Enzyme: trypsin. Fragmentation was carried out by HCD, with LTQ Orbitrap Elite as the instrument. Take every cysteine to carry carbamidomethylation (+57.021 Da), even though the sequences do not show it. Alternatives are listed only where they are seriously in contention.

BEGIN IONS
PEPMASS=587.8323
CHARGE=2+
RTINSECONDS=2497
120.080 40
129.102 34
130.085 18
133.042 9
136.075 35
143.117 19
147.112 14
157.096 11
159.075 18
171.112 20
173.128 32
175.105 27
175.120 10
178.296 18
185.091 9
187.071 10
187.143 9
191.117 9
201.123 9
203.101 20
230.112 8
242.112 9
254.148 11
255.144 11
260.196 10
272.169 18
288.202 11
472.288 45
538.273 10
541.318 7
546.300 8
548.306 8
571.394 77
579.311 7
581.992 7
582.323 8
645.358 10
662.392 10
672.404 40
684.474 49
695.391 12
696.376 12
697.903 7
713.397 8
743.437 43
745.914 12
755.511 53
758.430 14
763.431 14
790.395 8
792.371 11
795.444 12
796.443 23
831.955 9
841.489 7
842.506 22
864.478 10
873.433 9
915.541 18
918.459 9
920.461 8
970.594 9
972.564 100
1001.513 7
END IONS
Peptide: TTGCAIGLLIR
Estimated confidence: 99%
Calculated monoisotopic mass: 1173.6540 Da; Error: -3.3 ppm; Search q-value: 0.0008; Order not fixed by the main ion series: G7-L9
Peak assignments: imm(C(cam)) = 133.042, a2 = 175.105, y1 = 175.120, b2-H2O = 185.091, b2 = 203.101, b3-H2O = 242.112, y2 = 288.202, y5 = 571.394, y6 = 684.474, y7 = 755.511, y8 = 915.541, y9 = 972.564